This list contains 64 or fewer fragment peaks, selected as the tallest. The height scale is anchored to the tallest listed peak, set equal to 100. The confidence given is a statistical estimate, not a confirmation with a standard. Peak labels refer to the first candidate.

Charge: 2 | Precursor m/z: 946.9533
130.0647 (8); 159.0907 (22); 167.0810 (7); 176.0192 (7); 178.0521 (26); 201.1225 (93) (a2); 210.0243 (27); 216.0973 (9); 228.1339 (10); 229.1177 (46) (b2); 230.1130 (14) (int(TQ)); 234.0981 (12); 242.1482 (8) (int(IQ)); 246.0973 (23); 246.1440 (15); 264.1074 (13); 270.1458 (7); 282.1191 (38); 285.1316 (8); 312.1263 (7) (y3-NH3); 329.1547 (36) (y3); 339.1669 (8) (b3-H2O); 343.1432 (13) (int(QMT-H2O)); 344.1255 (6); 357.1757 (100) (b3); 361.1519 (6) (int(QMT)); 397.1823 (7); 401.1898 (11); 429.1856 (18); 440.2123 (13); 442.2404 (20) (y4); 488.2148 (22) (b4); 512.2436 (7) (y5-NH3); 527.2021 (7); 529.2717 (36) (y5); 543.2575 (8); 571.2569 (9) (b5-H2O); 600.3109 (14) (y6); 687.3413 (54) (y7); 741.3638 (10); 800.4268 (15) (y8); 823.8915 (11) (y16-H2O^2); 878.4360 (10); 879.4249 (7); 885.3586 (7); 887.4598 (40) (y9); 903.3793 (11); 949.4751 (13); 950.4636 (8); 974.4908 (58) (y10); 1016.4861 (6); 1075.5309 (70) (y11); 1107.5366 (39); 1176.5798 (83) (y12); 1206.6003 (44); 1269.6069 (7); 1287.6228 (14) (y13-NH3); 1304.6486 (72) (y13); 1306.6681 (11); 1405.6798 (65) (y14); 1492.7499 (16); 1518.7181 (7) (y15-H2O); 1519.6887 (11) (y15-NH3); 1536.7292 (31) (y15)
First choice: DIQMTQTTSSLSASLGD(-h2o)R
Chance of being right: 85%
Other candidates: none close
Mods: dehydration on D17; Theoretical neutral mass: 1891.8946 Da; Precursor error: -1.3 ppm; Explained intensity: 66%; Observed mass: 1891.892 Da

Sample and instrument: Sample organism: Mus musculus. Experimental condition: strain: C57BL/6J; material: testis; time: 8 weeks of age; extract: calmodulin immunoprecipitation eluate. enzyme=trypsin. The instrument used was Q Exactive HF. Peaks come from MaxQuant's processed lists, in which most multiply charged fragments are given as 1+.